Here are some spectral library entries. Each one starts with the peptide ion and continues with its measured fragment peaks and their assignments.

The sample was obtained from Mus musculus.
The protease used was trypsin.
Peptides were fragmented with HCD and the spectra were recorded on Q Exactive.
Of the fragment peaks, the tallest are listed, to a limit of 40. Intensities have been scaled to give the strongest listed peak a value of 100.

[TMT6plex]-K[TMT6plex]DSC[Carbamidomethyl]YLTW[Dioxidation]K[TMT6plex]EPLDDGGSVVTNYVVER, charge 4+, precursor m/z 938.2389
m/z 136.076 I 15 = Imm-Y
m/z 175.119 I 47 = y(1)
m/z 230.170 I 78 = tag ion
m/z 315.739 I 19
m/z 351.732 I 100 = b(2)^2
m/z 376.276 I 13
m/z 395.247 I 11 = b(3)^2
m/z 403.230 I 15 = y(3)
m/z 461.266 I 38
m/z 475.263 I 34 = b(4)^2
m/z 502.300 I 16 = y(4)
m/z 542.798 I 50
m/z 556.795 I 42 = b(5)^2
m/z 599.339 I 19
m/z 613.337 I 35 = b(6)^2
m/z 625.687 I 12
m/z 634.685 I 23 = b(9)^3
m/z 663.859 I 12 = b(7)^2
m/z 665.363 I 22 = y(5)
m/z 668.367 I 20
m/z 672.373 I 12
m/z 677.699 I 38 = b(10)^3
m/z 678.034 I 52 = b(10)^3 iso1
m/z 702.456 I 19 = b(2)
m/z 738.747 I 12
m/z 747.745 I 12 = b(12)^3
m/z 779.404 I 20 = y(6)
m/z 786.087 I 16 = b(13)^3
m/z 824.430 I 30 = b(14)^3
m/z 862.447 I 14 = b(16)^3
m/z 880.453 I 68 = y(7)
m/z 885.451 I 20
m/z 891.789 I 21
m/z 919.139 I 11
m/z 952.028 I 15
m/z 979.522 I 50 = y(8)
m/z 1016.044 I 25 = b(10)^2
m/z 1078.589 I 14 = y(9)
m/z 1279.665 I 32 = y(12)
m/z 1394.693 I 16 = y(13)
How sure: 0.85

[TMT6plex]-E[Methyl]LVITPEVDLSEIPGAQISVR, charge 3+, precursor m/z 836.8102
m/z 102.056 I 14 = Imm-E
m/z 110.072 I 11
m/z 120.081 I 30
m/z 136.076 I 25
m/z 155.082 I 13 = internal-PG
m/z 158.093 I 8 = y(1)-NH3
m/z 169.097 I 9 = internal-SV-H2O
m/z 173.150 I 8
m/z 175.119 I 29 = y(1)
m/z 176.159 I 5
m/z 183.113 I 5 = internal-LS-H2O
m/z 187.108 I 11 = internal-SV
m/z 199.108 I 25 = internal-TP
m/z 201.124 I 16 = internal-LS
m/z 215.103 I 12 = internal-VD
m/z 226.119 I 9 = internal-PGA
m/z 227.103 I 67 = internal-PE
m/z 230.171 I 54 = tag ion
m/z 326.171 I 13 = internal-PEV
m/z 354.177 I 23 = internal-PGAQ
m/z 361.220 I 8 = y(3)
m/z 373.229 I 18 = b(1)
m/z 376.276 I 32
m/z 379.717 I 8
m/z 391.253 I 8
m/z 414.241 I 9 = y(8)^2
m/z 441.198 I 70 = internal-PEVD
m/z 474.304 I 5 = y(4)
m/z 486.312 I 34 = b(2)
m/z 542.245 I 8
m/z 585.381 I 53 = b(3)
m/z 698.464 I 42 = b(4)
m/z 730.420 I 13 = y(7)
m/z 756.773 I 11
m/z 781.502 I 15 = b(5)-H2O
m/z 799.513 I 88 = b(5)
m/z 813.483 I 8
m/z 827.474 I 100 = y(8)
m/z 838.482 I 35
m/z 1025.610 I 11 = b(7)
How sure: 0.90

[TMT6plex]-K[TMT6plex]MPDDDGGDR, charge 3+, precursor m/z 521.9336
m/z 116.071 I 14
m/z 142.087 I 8
m/z 144.102 I 10
m/z 146.081 I 7
m/z 158.093 I 7 = y(1)-NH3
m/z 158.118 I 100
m/z 160.097 I 9
m/z 170.118 I 8
m/z 172.133 I 7
m/z 175.119 I 36 = y(1)
m/z 184.133 I 9
m/z 186.076 I 28
m/z 188.128 I 53
m/z 190.071 I 12
m/z 200.128 I 7
m/z 202.144 I 9
m/z 206.139 I 6
m/z 230.139 I 6
m/z 230.170 I 20 = tag ion
m/z 244.155 I 7
m/z 280.220 I 13
m/z 294.218 I 10 = b(1)^2
m/z 317.172 I 6
m/z 321.166 I 11
m/z 329.171 I 6
m/z 330.234 I 7
m/z 333.202 I 6
m/z 345.741 I 8
m/z 347.218 I 8
m/z 373.197 I 6
m/z 375.249 I 16
m/z 377.191 I 13
m/z 404.189 I 28 = y(4)
m/z 411.697 I 16
m/z 432.709 I 9
m/z 441.714 I 20
m/z 465.778 I 10 = b(4)^2
m/z 519.216 I 8 = y(5)
m/z 580.805 I 9 = b(6)^2
m/z 634.243 I 6 = y(6)
How sure: 0.99